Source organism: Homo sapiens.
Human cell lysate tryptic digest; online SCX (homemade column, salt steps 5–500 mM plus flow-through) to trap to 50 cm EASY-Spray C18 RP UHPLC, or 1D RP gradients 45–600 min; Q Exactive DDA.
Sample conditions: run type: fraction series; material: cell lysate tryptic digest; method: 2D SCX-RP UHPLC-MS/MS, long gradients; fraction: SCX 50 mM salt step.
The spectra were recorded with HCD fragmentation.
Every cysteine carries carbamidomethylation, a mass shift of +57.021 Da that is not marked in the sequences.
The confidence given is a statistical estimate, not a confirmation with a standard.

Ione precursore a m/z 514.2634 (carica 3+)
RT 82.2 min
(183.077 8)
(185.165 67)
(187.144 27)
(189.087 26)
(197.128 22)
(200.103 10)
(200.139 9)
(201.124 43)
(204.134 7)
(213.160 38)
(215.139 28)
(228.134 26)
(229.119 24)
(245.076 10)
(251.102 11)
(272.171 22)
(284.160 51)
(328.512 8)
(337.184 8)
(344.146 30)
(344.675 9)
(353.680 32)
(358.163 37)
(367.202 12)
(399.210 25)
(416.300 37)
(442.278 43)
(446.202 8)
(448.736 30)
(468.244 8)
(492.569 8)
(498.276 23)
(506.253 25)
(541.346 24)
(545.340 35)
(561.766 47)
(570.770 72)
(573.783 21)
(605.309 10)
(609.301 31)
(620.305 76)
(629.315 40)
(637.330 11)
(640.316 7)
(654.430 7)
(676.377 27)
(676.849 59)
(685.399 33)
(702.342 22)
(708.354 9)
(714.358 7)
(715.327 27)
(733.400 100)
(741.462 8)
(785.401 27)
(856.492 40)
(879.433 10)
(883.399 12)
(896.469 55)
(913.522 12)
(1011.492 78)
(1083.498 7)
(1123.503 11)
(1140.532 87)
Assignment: STLVEDYGMELRK
Reliability: 99%
Modified residues: none; Chemical formula: C66H109N17O23S; Calculated monoisotopic mass: 1539.7603 Da; Precursor error: +5.2 ppm; Bond coverage: 9 of 12; Protein match: 26S proteasome non-ATPase regulatory subunit 12 (PSMD12, O00232); Position in protein: 318-330; Precursor neutral mass: 1539.768 Da; Stretches of unproven order: S1-T2, L11-K13
Explained peaks: y3 416.300 | y4 545.340 | y5 676.377 | y6 733.400 | y6++ 367.202 | y7 896.469 | y7++ 448.736 | y8 1011.492 | y8++ 506.253 | y9 1140.532 | y9++ 570.770 | y10++ 620.305 | y11++ 676.849 | b2 189.087 | y3-NH3++ 200.139 | y7-NH3 879.433 | y9-NH3 1123.503 | y9-H2O++ 561.766 | b3-H2O 284.160 | int. LV-CO 185.165 | int. TL-CO 187.144 | int. TL-H2O 197.128 | int. VE-CO 201.124 | int. LV 213.160 | int. TL 215.139 | int. VE 229.119 | int. ED 245.076 | int. VED 344.146